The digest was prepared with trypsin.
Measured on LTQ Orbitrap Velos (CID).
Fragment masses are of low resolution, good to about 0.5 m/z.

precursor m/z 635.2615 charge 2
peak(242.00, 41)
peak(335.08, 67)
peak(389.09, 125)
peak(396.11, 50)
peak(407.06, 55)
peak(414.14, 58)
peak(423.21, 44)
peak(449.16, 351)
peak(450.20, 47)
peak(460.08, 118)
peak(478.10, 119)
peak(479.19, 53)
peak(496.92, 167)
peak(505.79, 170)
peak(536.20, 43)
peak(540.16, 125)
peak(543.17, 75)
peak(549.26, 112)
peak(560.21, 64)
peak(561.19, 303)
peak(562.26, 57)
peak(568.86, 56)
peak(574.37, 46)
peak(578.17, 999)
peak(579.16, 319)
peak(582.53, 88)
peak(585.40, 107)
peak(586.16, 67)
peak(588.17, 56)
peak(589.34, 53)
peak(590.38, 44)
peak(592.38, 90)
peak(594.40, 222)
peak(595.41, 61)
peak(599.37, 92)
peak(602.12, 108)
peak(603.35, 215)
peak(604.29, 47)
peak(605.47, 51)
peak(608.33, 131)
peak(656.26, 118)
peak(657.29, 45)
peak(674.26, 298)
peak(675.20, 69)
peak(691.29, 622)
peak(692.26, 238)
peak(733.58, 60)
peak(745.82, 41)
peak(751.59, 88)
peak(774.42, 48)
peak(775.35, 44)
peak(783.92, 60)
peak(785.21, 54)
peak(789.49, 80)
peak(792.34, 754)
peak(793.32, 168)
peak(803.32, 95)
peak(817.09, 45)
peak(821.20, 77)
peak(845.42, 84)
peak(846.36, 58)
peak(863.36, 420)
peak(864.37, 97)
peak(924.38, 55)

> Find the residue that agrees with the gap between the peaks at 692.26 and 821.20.
A residue mass of 129.04, that of glutamate (E), matches the observed gap of 128.94.

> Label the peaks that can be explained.
335.08 (y2) | 449.16 (y3) | 578.17 (y4) | 691.29 (y5) | 792.34 (y6) | 863.36 (y7) | 505.79 (y8^2) | 549.26 (y9^2) | 407.06 (b4) | 478.10 (b5) | 692.26 (b7) | 821.20 (b8) | 560.21 (y4-18) | 774.42 (y6-18) | 845.42 (y7-18) | 242.00 (b3-18) | 389.09 (b4-18) | 460.08 (b5-18) | 803.32 (b8-18) | 561.19 (b6-18 or y4-17) | 674.26 (b7-18 or y5-17) | 793.32 (y6 13C) | 864.37 (y7 13C)

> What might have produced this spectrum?
DGSM[Oxidation]ATIENC[Carbamidomethyl]R
Assignment confidence: 99%

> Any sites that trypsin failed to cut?
None were missed.

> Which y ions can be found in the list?
y2, y3, y4, y5, y6, y7, y8 and y9.

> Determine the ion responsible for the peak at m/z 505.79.
You are looking at y8^2 at m/z 505.79, which corresponds to the last 8 residues (MATIENCR), charge 2+.

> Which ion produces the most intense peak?
What appears at m/z 578.17 is y4, namely the last 4 residues (ENCR), charge 1+.